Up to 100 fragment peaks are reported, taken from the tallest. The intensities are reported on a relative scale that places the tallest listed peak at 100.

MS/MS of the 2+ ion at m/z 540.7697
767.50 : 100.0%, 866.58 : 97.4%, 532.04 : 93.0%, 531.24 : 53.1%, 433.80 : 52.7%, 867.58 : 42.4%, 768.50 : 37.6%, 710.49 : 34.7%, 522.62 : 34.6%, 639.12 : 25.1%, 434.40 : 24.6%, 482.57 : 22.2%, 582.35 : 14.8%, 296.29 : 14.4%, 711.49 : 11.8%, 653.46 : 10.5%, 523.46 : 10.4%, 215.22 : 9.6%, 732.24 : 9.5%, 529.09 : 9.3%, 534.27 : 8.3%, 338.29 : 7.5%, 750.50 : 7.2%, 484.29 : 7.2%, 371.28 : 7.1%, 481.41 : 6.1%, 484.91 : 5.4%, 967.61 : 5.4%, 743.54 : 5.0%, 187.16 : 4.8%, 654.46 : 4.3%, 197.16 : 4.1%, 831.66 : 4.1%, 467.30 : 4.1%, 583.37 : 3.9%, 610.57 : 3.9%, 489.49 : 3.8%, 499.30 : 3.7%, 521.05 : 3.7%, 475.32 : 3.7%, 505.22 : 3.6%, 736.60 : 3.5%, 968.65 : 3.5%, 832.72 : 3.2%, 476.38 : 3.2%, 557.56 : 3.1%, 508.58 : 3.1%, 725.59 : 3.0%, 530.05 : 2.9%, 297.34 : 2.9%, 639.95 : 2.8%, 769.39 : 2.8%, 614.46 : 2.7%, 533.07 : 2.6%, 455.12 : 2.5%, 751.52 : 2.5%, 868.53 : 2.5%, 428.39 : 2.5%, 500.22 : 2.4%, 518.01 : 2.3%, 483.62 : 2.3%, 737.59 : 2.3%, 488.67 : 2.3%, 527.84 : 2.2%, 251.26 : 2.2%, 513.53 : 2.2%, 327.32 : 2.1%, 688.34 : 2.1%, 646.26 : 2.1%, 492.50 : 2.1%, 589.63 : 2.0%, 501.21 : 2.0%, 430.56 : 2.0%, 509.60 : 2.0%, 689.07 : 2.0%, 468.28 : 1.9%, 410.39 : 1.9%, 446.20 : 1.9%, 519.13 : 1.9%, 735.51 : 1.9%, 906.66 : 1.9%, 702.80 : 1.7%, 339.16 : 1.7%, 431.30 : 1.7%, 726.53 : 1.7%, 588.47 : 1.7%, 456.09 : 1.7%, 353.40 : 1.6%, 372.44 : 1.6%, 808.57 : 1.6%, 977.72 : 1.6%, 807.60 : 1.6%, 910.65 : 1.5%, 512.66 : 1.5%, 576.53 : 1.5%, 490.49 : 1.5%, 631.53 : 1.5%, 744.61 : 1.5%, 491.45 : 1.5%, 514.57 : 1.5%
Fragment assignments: y2 +YR (338.29); y3 +E (467.30); y4 +D (582.35); y5 +A (653.46); y6 +G (710.49); y7 +G (767.50); y8 +V (866.58); y8^2 (433.80); y9 +T (967.61); b2 +LT (215.22); b4 +VG (371.28); b5 +G (428.39); b6 +A (499.30); b7 +D (614.46); b8 +E (743.54); y7-NH3 (750.50); b2-H2O (197.16); b3-H2O (296.29); b6-H2O (481.41); b8-H2O (725.59); a2 (187.16); p-H2O^2 (532.04); b4 13C (372.44); y4 13C (583.37); y5 13C (654.46); y6 13C (711.49); b8-H2O 13C (726.53); b8 13C (744.61); y7-NH3 13C (751.52); y7 13C (768.50); y8 13C (867.58); y9 13C (968.65)
Proposed peptide: LTVGGADEYR 99%
PTMs: none | Chemical formula: C46H73N13O17 | Theoretical neutral mass: 1079.5247 Da | Bond coverage: 8 of 9 | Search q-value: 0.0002 | From protein: Uncharacterized protein (SELMODRAFT_165035, D8QSE5) | Protein's organism: Selaginella moellendorffii | Precursor neutral mass: 1079.525 Da

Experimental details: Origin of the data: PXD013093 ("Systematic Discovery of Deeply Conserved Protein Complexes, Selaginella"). The sample derives from Selaginella moellendorffii. Sample conditions: run type: fraction series; material: green tissue; extract: native protein extract, size exclusion chromatography; fraction: SEC fraction 04. Enzyme: trypsin. The instrument was Orbitrap Fusion Lumos. Fragments were measured at unit resolution, so match them within 0.5 m/z.